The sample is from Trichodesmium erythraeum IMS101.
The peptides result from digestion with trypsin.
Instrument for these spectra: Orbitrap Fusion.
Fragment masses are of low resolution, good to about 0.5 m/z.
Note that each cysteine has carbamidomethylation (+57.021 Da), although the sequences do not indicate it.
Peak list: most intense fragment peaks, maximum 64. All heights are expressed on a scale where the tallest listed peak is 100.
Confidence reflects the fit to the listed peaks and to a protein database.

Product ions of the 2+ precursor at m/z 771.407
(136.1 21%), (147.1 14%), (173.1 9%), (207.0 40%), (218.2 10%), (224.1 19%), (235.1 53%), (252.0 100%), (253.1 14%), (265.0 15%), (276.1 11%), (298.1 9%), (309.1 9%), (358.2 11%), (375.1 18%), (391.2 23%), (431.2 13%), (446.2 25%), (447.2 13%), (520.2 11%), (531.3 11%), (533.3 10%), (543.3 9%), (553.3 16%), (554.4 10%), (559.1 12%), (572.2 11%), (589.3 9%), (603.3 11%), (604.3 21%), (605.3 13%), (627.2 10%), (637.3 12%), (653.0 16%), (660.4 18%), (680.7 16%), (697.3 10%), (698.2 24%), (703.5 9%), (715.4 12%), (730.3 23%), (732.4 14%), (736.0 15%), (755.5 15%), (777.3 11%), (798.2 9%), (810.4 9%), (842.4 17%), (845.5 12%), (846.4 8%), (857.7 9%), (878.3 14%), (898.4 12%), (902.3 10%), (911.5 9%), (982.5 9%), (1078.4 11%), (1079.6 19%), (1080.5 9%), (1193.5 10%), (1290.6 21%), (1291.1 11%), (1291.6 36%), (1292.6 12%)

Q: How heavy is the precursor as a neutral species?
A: 1540.799 Da, from (m/z − 1.00728) × 2.

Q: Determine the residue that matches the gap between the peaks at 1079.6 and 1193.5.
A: The residue matching the gap of 113.9 is asparagine (N), residue mass 114.0.

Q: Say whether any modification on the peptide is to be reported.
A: No, none.

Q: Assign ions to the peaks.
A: 147.1 -> y1, 218.2 -> y2, 604.3 -> y6, 732.4 -> y7, 845.5 -> y8, 1079.6 -> y10, 1193.5 -> y11, 1290.6 -> y12, 252.0 -> b2, 697.3 -> b6, 810.4 -> b7, 715.4 -> y7-NH3, 235.1 -> b2-NH3, 446.2 -> b4-NH3, 224.1 -> a2, 136.1 -> Y immonium, 846.4 -> y8 iso1, 1080.5 -> y10 iso1

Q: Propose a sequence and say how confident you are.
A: HNPNYALQTLTAAK
P(correct): 99%

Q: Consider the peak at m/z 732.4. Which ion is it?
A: m/z 732.4 is identified as y7, representing the last 7 residues (QTLTAAK), charge 1+.

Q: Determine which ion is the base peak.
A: The signal at m/z 252.0 corresponds to b2, namely the first 2 residues (HN), charge 1+.